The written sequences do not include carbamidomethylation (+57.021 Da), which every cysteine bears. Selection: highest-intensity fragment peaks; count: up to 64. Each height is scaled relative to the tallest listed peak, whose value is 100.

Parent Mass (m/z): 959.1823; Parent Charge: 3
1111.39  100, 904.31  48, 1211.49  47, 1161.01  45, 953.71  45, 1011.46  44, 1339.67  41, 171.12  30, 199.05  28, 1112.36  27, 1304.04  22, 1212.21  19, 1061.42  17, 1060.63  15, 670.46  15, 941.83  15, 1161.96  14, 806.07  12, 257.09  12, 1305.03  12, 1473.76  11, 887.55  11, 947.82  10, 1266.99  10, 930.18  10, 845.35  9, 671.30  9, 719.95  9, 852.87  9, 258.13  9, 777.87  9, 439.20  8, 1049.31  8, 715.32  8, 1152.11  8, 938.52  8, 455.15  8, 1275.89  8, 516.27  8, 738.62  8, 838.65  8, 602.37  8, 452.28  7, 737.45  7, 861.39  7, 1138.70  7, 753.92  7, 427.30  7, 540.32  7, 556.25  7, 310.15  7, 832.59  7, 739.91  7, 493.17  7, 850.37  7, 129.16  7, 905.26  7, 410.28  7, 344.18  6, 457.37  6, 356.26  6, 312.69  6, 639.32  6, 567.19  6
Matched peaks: 516.27 (y4), 670.46 (y6), 1473.76 (y13), 737.45 (y13^2), 806.07 (y14^2), 904.31 (y16^2), 953.71 (y17^2), 1011.46 (y18^2), 1060.63 (y19^2), 1111.39 (y20^2), 1161.01 (y21^2), 1211.49 (y22^2), 1304.04 (y24^2), 1339.67 (y25^2), 199.05 (b2), 455.15 (b5), 129.16 (y1-H2O), 257.09 (y2-H2O), 171.12 (a2), 427.30 (a5), 1138.70 (a12)
Peptide candidates:
* VVAGQTVTVDVPVHFVNEDQAPGIKQK | confident
Precursor error: +0.4 ppm
Bonds covered: 13 of 26
From protein: Large ribosomal subunit protein bL25 (rplY, A9W5L4)
Protein positions: 97-123
Organism: Methylorubrum extorquens
Order not shown by the fragments: G4-Q5, P12-V13, F15-A21, P22-G23, I24-K27

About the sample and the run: In terms of species, the sample is from Methylorubrum extorquens PA1. Experimental condition: strain: PA1; material: bacterial cells. Proteins were subjected to digestion with trypsin. Fragment spectra were generated by HCD and measured on Orbitrap Fusion. MS2 resolution: low (0.5 m/z tolerance).